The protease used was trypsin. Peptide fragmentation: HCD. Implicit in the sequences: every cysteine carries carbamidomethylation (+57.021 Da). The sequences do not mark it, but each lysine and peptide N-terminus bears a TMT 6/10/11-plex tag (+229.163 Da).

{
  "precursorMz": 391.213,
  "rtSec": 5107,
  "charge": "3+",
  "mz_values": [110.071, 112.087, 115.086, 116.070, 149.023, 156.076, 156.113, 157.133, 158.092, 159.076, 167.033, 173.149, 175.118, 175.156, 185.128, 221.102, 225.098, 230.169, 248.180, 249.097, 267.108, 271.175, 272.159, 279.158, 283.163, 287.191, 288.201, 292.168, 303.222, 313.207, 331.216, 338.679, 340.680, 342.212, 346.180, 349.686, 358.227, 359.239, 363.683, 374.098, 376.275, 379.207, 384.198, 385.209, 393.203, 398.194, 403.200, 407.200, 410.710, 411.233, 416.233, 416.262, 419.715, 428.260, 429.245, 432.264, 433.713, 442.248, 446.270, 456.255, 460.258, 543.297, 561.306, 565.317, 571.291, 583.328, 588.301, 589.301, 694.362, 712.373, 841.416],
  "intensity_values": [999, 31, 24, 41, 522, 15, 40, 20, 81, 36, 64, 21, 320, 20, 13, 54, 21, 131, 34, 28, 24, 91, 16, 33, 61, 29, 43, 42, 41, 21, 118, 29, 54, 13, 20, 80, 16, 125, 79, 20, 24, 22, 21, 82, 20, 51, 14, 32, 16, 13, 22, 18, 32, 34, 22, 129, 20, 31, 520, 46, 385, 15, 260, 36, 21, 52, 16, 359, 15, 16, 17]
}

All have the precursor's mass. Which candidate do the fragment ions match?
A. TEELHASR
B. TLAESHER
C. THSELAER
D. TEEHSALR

D, peptide TEEHSALR. Ion matches (b and y): 8 for A, 3 for B, 3 for C and 13 for D.

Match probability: 99%
Fragment ions: Imm-H (110.071), y4+ (446.270), b2+ (460.258), b3+ (589.301), y1+ (175.118), a3+ (561.306), cleaved tag (230.169), a2+ (432.264), y3+ (359.239), b1+ (331.216), y2-NH3+ (271.175), p-H2O+++ (385.209), y1-NH3+ (158.092), b4++ (363.683), y5-H2O++ (283.163), y5+ (583.328), b5-H2O++ (398.194), y2+ (288.201), y5++ (292.168), a1+ (303.222), int(SA) (159.076), y5-H2O+ (565.317), y4-H2O+ (428.260), b5++ (407.200), b2-H2O+ (442.248), Imm-R-NH3 (112.087), int(EH-H2O) (249.097), int(EH) (267.108), y4-NH3+ (429.245), int(HS) (225.098), b3-H2O+ (571.291), int(AL-CO) (157.133), b6-H2O++ (433.713), y7+ (841.416), int(SAL) (272.159), y6+ (712.373), y6-H2O+ (694.362), y3-NH3+ (342.212), int(AL) (185.128)